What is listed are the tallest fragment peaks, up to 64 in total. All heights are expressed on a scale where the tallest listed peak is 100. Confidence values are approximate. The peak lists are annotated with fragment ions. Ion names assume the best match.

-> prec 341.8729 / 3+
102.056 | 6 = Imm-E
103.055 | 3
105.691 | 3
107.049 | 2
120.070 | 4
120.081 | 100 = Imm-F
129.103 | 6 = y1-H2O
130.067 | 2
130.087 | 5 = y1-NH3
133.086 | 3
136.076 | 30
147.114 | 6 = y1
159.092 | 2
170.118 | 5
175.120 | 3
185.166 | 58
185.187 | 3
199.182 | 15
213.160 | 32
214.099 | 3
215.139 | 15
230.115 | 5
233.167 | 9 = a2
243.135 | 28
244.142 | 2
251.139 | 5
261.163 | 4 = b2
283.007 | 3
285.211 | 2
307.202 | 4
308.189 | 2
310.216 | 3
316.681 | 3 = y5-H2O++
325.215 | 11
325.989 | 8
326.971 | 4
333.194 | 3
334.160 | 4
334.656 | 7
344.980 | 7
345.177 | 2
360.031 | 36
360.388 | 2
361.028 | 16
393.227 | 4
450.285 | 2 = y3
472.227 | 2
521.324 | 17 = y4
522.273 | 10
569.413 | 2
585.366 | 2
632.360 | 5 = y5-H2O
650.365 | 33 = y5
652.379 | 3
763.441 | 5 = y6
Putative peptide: FLIEAFRK (confidence 99%)
Mods: none
Elemental formula: C50H78N12O11
Calculated monoisotopic mass: 1022.5913 Da
Residues whose order the peaks leave open: F1-L2, F6-R7

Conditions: The sample material stems from Saccharomyces cerevisiae. Sample details: material: mitochondria; genotype: fmp40 deletion; method: Orbitrap Exploris 480, DDA positive mode. Proteins were subjected to digestion with trypsin. Frag. method: HCD.